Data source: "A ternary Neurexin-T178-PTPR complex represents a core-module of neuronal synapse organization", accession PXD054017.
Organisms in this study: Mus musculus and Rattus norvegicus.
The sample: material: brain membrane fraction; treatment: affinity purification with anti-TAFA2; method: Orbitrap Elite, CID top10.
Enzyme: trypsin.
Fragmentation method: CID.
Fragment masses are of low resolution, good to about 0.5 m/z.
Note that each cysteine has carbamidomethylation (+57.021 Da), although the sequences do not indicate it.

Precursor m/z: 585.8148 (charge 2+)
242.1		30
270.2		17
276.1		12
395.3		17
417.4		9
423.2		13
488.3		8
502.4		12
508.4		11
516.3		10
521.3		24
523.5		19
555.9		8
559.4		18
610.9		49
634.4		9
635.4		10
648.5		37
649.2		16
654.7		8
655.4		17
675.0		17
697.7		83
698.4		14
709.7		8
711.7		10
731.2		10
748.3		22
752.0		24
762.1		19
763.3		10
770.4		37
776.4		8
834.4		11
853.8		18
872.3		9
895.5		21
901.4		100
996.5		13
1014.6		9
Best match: (fo)-KLMDFLFTK (prob. 50%); K(fo)LMDFLFTK (prob. 40%)
These differ only in where the modification sits.
What each peak is under the best match: {"242.1": "a2", "270.2": "b2", "395.3": "y3", "488.3": "a4", "508.4": "y4", "516.3": "b4", "655.4": "y5", "770.4": "y6", "776.4": "b6", "895.5": "a7", "901.4": "y7", "996.5": "y8-H2O or a8", "1014.6": "y8"}